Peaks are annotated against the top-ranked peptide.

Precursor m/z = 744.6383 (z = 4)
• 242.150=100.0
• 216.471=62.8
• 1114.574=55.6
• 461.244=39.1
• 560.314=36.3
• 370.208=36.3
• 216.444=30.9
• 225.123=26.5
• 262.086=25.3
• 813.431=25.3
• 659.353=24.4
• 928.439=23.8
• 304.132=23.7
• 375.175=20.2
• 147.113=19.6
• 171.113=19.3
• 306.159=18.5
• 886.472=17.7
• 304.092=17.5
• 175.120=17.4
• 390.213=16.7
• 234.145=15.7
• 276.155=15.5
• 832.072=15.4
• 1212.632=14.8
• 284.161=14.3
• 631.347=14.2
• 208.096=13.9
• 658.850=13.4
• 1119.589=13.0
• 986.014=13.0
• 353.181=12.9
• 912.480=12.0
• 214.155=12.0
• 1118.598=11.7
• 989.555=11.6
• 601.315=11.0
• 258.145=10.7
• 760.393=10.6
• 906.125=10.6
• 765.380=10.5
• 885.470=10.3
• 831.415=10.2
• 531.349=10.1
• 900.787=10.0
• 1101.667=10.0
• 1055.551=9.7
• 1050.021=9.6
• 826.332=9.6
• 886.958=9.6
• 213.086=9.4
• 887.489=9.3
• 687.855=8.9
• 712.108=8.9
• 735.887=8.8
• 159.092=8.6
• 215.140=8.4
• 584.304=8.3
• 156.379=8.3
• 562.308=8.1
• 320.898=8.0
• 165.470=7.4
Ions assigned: {"y1": 175.120, "a2": 214.155, "b2-NH3": 225.123, "b2": 242.150, "int. VAS": 258.145, "b3-NH3": 353.181, "b3": 370.208, "y3": 390.213, "y4": 461.244, "y5": 560.314, "y11++": 601.315, "y6": 631.347, "y7": 760.393, "y8-H2O": 813.431, "y16++": 886.472, "y18++": 986.014, "y10-H2O": 1055.551}
Match: LQQLGEAHQAQTEALRQELAEAVASQR
Probability correct: 90%
Close rivals: none close
PTMs: none; Share of listed intensity explained: 37%; Cleavages seen: 11 of 26; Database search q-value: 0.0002; Source protein: Nuclear mitotic apparatus protein 1 (NUMA1, A0ABI0P0E9); Location: 770-796; Taxon: Bos taurus; Neutral mass: 2974.524 Da; Order not shown by the fragments: L1-Q2, L4-Q9, A10-Q11, T12-R16, Q17-A20, S25-Q26

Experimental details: This sample is of Bos taurus origin. Experimental condition: material: anterior pituitary; time: 21 weeks of age. The digestion used trypsin. Peptides were fragmented with HCD and the spectra were recorded on Q Exactive HF.